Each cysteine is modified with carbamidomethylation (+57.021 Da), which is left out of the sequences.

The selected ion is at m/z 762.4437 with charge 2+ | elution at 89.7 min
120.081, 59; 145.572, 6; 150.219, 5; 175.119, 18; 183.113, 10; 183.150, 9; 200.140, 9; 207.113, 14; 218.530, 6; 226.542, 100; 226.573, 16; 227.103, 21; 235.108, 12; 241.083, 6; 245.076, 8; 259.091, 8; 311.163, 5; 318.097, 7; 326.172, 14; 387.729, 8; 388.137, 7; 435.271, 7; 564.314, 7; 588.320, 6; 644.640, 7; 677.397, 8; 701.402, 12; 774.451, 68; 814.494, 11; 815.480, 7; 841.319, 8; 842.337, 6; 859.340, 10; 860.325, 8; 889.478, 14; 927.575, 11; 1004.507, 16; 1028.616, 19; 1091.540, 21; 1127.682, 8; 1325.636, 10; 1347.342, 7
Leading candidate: VAPEVTLLLENVAR (prob. 99%)
Modified residues: none; Calculated monoisotopic mass: 1522.8719 Da; Share of listed intensity explained: 15%; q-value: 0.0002; Protein: General negative regulator of transcription subunit 1 (FOMPIDRAFT_1059574, S8EB64); Protein positions: 2112-2125; Neutral mass: 1522.873 Da; Order not fixed by the main ion series: V1-A2, P3-E4, E10-A13
Annotated peaks:
y1	175.119
y5	588.320
y12 2+	677.397
y6	701.402
y7	814.494
y8	927.575
y9	1028.616
y10	1127.682

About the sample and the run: Sampled organism(s): Fomitopsis pinicola. For digestion, trypsin was used. Mass spectrometer used: Orbitrap Exploris 480.